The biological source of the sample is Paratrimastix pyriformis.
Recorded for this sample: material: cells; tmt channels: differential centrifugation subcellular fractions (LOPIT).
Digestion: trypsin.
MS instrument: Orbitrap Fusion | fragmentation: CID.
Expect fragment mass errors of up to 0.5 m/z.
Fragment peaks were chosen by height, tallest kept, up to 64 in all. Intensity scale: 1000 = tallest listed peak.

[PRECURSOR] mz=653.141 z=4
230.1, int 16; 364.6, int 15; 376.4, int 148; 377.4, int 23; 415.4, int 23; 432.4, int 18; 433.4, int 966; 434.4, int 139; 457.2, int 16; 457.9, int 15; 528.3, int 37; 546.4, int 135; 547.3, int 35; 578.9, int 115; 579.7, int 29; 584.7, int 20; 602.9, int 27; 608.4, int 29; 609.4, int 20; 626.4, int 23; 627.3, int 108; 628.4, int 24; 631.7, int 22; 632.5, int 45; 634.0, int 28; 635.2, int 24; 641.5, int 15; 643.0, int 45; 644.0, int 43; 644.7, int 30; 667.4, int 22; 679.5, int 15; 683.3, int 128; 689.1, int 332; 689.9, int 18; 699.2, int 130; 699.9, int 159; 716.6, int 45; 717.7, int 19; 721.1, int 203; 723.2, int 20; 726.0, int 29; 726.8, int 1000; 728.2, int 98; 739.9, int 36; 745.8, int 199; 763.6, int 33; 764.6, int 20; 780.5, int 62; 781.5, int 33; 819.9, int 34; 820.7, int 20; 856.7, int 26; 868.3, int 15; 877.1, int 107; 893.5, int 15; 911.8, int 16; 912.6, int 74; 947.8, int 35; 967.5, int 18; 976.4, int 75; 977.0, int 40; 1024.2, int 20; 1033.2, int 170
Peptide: [TMT6plex]-NAIVTQGNEQLGAILAAGILGK[TMT6plex]
Match confidence: 90%
Other possibilities: none in contention
Modifications: a TMT 6/10/11-plex tag on the N-terminus and a TMT 6/10/11-plex tag on K22 | Bond coverage: 7 of 21 | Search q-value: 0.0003
Matched peaks:
433.4,y2
376.4,y1
434.4,y2 iso1
546.4,y3
627.3,b4
716.6,y5
528.3,b3
947.8,b17(2+)
547.3,y3 iso1
763.6,b13(2+)
628.4,b4 iso1
377.4,y1 iso1
717.7,y5 iso1